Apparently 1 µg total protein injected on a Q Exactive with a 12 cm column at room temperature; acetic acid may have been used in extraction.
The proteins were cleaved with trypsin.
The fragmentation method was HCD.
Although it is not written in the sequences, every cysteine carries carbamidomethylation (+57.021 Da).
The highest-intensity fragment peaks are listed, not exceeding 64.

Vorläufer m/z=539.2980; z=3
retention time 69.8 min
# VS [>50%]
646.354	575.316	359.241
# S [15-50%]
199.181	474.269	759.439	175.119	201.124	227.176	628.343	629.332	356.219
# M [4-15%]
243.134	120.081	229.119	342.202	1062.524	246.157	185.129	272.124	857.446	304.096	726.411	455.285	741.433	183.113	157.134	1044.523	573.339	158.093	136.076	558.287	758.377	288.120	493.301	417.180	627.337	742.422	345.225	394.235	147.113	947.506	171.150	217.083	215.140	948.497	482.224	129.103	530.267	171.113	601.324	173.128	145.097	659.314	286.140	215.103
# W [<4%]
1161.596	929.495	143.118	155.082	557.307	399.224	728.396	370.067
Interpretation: LLEVVDGMLATDIAR (prob. 99%)
Elemental formula: C70H122N18O23S
Precursor mass error: +4.4 ppm
Intensity explained: 82%
Neutral mass: 1614.872 Da
Interpreted peaks:
  157.13 int. LA-CO
  158.09 y1-NH3
  175.12 y1
  185.13 int. LA
  199.18 a2
  201.12 int. EV-CO
  215.10 int. VD
  215.14 int. LE-CO
  217.08 int. TD
  227.18 b2
  229.12 int. EV
  243.13 int. LE
  246.16 y2
  272.12 int. VDG
  288.12 int. ATD
  304.10 int. DGM
  342.20 int. LEV
  356.22 b3
  359.24 y3
  417.18 int. DGML
  455.29 b4
  474.27 y4
  557.31 y5-H2O
  558.29 y5-NH3
  575.32 y5
  628.34 y6-H2O
  629.33 y6-NH3
  646.35 y6
  726.41 b7
  741.43 y7-H2O
  759.44 y7
  857.45 b8
  929.50 y9-H2O
  947.51 y9
  1044.52 y10-H2O
  1062.52 y10
  1161.60 y11